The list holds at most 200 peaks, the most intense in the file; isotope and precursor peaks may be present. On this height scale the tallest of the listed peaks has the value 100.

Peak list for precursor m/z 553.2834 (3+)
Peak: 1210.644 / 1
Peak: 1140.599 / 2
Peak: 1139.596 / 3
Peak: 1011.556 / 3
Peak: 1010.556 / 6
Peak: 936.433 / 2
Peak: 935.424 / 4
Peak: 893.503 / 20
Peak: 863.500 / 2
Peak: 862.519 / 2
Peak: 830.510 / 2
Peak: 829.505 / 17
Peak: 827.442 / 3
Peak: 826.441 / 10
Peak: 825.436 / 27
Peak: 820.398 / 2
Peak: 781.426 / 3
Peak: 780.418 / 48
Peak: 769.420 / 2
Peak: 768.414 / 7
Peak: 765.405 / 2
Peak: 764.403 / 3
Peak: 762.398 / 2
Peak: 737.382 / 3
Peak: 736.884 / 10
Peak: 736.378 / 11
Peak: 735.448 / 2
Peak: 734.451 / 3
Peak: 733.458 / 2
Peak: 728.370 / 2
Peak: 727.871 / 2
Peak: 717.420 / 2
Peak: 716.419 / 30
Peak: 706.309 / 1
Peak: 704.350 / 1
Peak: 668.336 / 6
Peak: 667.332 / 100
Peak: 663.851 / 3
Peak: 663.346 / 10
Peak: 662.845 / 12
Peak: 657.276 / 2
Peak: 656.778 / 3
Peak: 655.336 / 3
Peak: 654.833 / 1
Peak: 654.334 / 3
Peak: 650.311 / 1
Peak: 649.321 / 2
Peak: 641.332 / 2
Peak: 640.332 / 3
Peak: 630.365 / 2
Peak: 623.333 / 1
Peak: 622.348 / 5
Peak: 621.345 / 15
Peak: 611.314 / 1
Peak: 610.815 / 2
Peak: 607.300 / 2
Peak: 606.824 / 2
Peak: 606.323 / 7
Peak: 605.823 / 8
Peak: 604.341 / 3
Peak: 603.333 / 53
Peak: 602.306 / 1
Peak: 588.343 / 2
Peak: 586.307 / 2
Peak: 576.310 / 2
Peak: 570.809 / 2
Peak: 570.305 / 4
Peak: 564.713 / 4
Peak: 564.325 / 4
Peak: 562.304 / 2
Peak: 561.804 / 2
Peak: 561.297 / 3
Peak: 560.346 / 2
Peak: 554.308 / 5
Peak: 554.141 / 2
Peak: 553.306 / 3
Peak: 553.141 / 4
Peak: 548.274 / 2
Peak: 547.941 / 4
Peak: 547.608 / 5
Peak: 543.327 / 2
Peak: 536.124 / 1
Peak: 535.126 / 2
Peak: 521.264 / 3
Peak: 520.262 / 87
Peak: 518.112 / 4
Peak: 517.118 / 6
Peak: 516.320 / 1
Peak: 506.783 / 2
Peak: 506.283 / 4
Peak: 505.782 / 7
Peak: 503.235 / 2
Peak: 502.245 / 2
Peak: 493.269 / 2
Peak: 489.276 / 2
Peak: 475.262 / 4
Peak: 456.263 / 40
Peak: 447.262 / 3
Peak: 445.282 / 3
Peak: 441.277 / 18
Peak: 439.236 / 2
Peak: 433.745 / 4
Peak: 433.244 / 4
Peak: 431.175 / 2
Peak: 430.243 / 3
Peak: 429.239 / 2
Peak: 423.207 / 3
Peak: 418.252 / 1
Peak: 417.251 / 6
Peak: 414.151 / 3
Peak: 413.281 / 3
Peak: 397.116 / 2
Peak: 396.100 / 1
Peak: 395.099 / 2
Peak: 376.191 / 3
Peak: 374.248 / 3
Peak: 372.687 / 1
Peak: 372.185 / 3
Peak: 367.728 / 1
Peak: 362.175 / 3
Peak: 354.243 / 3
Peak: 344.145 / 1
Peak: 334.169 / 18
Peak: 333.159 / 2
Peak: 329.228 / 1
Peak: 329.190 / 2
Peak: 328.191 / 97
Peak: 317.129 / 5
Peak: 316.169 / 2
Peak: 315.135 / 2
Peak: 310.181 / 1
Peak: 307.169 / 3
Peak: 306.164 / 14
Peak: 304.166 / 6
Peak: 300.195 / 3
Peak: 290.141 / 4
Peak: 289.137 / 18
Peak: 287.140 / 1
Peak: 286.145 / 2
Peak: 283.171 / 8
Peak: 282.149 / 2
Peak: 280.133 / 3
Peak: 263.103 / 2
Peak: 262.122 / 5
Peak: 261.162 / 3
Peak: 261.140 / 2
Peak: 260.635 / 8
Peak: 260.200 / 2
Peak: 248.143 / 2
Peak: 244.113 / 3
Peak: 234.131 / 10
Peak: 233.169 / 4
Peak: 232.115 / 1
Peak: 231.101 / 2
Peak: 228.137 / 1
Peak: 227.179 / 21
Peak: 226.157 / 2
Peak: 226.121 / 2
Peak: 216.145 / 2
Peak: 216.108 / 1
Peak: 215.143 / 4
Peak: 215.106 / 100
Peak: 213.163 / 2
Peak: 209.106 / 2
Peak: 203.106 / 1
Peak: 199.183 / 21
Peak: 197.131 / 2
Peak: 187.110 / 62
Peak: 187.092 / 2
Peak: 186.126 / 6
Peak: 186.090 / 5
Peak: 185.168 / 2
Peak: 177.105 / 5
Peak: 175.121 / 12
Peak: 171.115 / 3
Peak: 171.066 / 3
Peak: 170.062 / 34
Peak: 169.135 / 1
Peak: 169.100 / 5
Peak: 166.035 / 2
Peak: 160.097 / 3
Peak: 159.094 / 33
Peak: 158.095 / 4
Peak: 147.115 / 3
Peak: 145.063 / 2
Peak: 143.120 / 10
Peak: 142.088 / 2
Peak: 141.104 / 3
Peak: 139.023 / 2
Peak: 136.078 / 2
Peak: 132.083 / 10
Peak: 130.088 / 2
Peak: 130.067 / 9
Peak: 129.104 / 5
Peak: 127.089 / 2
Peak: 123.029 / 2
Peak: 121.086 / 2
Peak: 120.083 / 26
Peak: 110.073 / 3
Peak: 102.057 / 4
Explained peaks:
175.121	y1
304.166	y2
417.251	y3
564.325	y4
621.345	y5
768.414	y6
825.436	y7
1010.556	y8
505.782	y8 2+
1139.596	y9
570.305	y9 2+
1210.644	y10
605.823	y10 2+
662.845	y11 2+
736.378	y12 2+
158.095	y1-NH3
287.140	y2-NH3
603.333	y5-H2O
561.297	y9-H2O 2+
654.334	y11-NH3 2+
727.871	y12-NH3 2+
431.175	b3-NH3
306.164	a2
547.608	precursor-NH3 3+
262.122	int GFG
315.135	int NAE
333.159	int FNA
102.057	immonium E
120.083	immonium F
159.094	immonium W
121.086	immonium F isotope
160.097	immonium W isotope
307.169	a2 isotope
418.252	y3 isotope
506.283	y8 2+ isotope
506.783	y8 2+ 2nd isotope
547.941	precursor-NH3 3+ isotope
548.274	precursor-NH3 3+ 2nd isotope
570.809	y9 2+ isotope
604.341	y5-H2O isotope
606.323	y10 2+ isotope
606.824	y10 2+ 2nd isotope
622.348	y5 isotope
654.833	y11-NH3 2+ isotope
663.346	y11 2+ isotope
663.851	y11 2+ 2nd isotope
728.370	y12-NH3 2+ isotope
736.884	y12 2+ isotope
737.382	y12 2+ 2nd isotope
769.420	y6 isotope
826.441	y7 isotope
827.442	y7 2nd isotope
1011.556	y8 isotope
1140.599	y9 isotope
Putative IDs:
#1 WFNAEK[+57.0215]GFGFIER | very likely, 90%
Mods: carbamidomethylation on K6
Monoisotopic mass: 1656.8049 Da
Precursor mass error: +14.2 ppm
Matched intensity: 26%
Cleavages seen: 12 of 12
Measured neutral mass: 1656.828 Da
Residues whose order the peaks leave open: none

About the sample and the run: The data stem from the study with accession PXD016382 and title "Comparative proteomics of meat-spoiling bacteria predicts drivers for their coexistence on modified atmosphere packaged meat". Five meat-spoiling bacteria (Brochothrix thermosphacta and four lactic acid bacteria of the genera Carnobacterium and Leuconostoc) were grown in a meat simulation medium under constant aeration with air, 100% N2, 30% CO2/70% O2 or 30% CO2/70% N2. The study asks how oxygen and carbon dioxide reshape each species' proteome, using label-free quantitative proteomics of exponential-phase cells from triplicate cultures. Sample details: material: bacterial cells; medium: meat simulation medium; time: exponential growth phase. The protease used was trypsin. Instrument: Q Exactive HF-X, HCD.